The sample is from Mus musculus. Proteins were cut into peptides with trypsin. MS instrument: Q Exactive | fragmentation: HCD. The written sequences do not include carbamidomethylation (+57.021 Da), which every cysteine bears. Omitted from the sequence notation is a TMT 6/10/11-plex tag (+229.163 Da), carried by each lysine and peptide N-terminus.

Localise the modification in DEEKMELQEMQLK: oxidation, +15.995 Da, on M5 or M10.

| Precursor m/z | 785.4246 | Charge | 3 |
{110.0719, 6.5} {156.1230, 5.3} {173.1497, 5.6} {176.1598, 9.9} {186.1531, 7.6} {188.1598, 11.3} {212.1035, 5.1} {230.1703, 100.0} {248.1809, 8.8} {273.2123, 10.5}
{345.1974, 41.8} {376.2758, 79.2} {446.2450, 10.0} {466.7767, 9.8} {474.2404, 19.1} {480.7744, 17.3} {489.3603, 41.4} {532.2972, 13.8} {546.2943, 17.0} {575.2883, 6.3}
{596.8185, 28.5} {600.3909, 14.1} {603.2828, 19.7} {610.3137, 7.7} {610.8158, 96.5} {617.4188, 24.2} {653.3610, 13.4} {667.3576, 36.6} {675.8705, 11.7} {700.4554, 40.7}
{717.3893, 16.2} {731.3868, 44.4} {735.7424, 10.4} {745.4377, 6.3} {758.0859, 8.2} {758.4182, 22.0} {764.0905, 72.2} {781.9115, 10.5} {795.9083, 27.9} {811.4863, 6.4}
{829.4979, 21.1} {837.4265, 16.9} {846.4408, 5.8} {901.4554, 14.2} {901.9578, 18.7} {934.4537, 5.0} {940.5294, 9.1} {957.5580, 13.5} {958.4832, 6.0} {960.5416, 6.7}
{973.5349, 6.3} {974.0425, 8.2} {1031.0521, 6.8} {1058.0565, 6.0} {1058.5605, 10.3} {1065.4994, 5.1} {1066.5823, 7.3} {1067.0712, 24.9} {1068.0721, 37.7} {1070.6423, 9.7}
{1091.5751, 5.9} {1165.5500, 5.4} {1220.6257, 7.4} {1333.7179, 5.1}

Ion(s) b6²⁺ at 610.8158, b7²⁺ at 667.3576 and b8²⁺ at 731.3868: match for M10, no match for M5. Position of the modification: M10. Written out: DEEKMELQEM(+15.99)QLK.

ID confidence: 0.99
Annotation: 230.1703 -> tag ion | 610.8158 -> b6²⁺ | 376.2758 -> y1 | 764.0905 -> parent-CH4SO³⁺ | 731.3868 -> b8²⁺ | 345.1974 -> b1 | 489.3603 -> y2 | 700.4554 -> y4-CH4SO | 667.3576 -> b7²⁺ | 795.9083 -> b9²⁺ | 617.4188 -> y3 | 829.4979 -> y5-CH4SO | 603.2828 -> b3 | 474.2404 -> b2 | 480.7744 -> b4²⁺ | 546.2943 -> b5²⁺ | 600.3909 -> y3-NH3 | 957.5580 -> y6-CH4SO | 446.2450 -> a2 | 1070.6423 -> y7-CH4SO | 1220.6257 -> b6 | 960.5416 -> b4 | 575.2883 -> a3 | 1091.5751 -> b5 | 1333.7179 -> b7